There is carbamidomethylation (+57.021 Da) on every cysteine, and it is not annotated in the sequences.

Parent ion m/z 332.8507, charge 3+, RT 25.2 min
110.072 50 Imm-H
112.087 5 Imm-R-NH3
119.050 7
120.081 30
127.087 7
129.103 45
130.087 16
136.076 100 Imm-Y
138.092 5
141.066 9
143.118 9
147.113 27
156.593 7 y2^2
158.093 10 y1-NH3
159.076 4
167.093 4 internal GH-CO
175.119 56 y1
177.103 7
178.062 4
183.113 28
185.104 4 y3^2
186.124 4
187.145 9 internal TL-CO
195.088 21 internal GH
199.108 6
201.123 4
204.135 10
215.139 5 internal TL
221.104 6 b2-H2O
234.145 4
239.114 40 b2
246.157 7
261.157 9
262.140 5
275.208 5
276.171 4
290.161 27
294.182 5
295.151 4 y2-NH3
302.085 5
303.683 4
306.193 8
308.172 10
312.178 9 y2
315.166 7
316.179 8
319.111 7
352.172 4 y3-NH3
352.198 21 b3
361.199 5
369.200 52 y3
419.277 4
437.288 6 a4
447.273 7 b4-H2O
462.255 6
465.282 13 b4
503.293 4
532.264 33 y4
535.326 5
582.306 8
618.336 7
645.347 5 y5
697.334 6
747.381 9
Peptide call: HTLLYGHR [99%]
PTMs: none; Elemental formula: C45H69N15O11; Precursor error: +0.2 ppm; Intensity explained: 55%; Protein match: Galectin-8 (LGALS8, O00214); Organism: Homo sapiens; Order taken from the database: H1-T2

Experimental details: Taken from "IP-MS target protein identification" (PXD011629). The sample: material: SDS-PAGE gel band of immunoprecipitate; treatment: immunoprecipitation with monoclonal antibody; extract: antibody pull-down, in-gel digest. Proteins were proteolysed with trypsin. The method of fragmentation was HCD.